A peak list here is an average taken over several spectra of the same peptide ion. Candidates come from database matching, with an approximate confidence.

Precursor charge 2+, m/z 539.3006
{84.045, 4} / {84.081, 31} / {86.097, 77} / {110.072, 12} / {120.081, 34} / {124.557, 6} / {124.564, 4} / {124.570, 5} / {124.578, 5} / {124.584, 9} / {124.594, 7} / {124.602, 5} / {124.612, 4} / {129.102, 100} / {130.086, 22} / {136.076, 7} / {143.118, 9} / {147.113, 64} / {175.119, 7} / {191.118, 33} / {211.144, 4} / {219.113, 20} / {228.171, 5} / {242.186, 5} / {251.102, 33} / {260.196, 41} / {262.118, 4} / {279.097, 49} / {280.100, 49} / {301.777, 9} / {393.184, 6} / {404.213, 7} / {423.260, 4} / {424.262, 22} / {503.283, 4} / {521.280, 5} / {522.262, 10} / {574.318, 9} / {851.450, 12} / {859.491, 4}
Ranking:
1. AFATIAVAADK - very high
Elemental formula: C49H80N12O15 | Calculated mass: 1076.5866 Da | Backbone bonds with an ion: 5 of 10 | Order not shown by the fragments: A1-F2, A3-I5, A8-D10
Peak identities: 147.113 y1, 404.213 y4, 503.283 y5, 574.318 y6, 859.491 y9, 219.113 b2, 129.102 y1-H2O, 130.086 y1-NH3, 191.118 a2, 84.081 immonium K-NH3, 86.097 immonium L/I, 120.081 immonium F

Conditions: Source organism: Escherichia coli. Fragmentation was carried out by HCD.